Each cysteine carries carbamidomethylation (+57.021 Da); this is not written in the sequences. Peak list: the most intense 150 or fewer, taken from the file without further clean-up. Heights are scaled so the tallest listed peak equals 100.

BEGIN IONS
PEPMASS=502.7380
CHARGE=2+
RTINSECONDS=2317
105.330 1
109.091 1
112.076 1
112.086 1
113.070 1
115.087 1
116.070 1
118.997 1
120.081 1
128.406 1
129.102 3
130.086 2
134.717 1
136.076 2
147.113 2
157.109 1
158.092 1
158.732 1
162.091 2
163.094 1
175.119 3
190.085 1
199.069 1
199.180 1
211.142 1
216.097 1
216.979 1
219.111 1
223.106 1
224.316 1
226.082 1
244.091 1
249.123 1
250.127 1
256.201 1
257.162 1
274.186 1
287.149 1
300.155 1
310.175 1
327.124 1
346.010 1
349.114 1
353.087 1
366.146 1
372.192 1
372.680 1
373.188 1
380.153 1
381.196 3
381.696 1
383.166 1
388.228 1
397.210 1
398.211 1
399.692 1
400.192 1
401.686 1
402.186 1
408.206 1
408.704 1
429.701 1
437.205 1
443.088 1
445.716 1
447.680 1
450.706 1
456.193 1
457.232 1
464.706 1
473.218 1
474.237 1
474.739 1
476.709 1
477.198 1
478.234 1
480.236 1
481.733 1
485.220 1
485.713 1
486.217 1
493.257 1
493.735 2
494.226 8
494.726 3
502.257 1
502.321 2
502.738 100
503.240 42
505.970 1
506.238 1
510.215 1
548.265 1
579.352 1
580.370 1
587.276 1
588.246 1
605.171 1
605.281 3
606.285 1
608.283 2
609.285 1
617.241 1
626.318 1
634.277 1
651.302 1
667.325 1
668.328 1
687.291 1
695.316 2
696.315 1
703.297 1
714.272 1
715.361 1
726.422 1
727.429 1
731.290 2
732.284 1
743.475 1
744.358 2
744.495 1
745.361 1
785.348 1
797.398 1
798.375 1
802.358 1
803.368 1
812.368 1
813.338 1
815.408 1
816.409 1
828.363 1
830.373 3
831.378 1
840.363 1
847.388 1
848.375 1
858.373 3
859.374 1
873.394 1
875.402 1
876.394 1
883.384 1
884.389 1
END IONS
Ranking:
* NERGCNVR: 99%
Calculated mass: 1003.4618 Da; Precursor neutral mass: 1003.461 Da
Peaks accounted for:
112.086 → immonium R-NH3
157.109 → y1-H2O
158.092 → y1-NH3
175.119 → y1
216.097 → a2
226.082 → b2-H2O
244.091 → b2
257.162 → y2-NH3
274.186 → y2
366.146 → b6^2+
372.192 → a3
372.680 → y6-NH3^2+
381.196 → y6^2+
381.696 → y6^2+ M+1
383.166 → b3-NH3
388.228 → y3
400.192 → b3
437.205 → y7-NH3^2+
445.716 → y7^2+
493.735 → precursor-H2O^2+
494.226 → precursor-NH3^2+
494.726 → precursor-NH3^2+ M+1
502.738 → precursor^2+
503.240 → precursor^2+ M+1
548.265 → y4
588.246 → y5-NH3
605.281 → y5
606.285 → y5 M+1
617.241 → b5
703.297 → a6
714.272 → b6-NH3
731.290 → b6
744.358 → y6-NH3
745.361 → y6-NH3 M+1
802.358 → a7
803.368 → a7 M+1
813.338 → b7-NH3
830.373 → b7
831.378 → b7 M+1
873.394 → y7-NH3

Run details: Conditions of this sample: run type: standard. The spectra were recorded with HCD fragmentation. Material: synthetic peptides.